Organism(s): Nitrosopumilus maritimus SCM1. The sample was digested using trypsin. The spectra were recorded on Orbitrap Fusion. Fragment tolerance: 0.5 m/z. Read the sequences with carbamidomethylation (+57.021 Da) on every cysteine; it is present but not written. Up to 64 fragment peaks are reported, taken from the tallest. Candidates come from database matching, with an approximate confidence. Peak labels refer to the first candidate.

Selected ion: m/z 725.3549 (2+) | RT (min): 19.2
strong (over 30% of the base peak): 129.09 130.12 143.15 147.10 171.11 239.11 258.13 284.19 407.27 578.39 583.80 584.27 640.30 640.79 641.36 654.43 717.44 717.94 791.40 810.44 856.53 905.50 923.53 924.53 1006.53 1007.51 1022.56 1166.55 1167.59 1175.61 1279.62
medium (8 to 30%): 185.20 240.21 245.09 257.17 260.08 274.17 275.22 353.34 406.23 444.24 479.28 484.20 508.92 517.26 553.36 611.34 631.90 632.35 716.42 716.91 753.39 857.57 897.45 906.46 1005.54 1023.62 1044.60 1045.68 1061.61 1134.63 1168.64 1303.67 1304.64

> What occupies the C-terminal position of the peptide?
Lysine, written K.

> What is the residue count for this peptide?
The peptide is 12 residues long.

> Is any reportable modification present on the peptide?
None to report.

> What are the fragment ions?
147.10	y1 +K
275.22	y2 +Q
406.23	y3 +M
553.36	y4 +F
654.43	y5 +T
791.40	y6 +H
905.50	y7 +N
1006.53	y8 +T
1166.55	y9 +C
583.80	y9^2+
1279.62	y10 +L
640.30	y10^2+
171.11	b2 +GI
284.19	b3 +L
444.24	b4 +C
897.45	b8
1044.60	b9 +F
1175.61	b10 +M
1303.67	b11 +Q
129.09	y1-H2O
257.17	y2-H2O
143.15	a2
517.26	a5
716.42	precursor-H2O^2+
906.46	y7 13C
1007.51	y8 13C
1045.68	b9 13C
1167.59	y9 13C

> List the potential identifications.
1. GILCTNHTFMQK | confident, 99%

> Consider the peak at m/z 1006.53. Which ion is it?
It is y8 at m/z 1006.53: the last 8 residues (TNHTFMQK), charge 1+.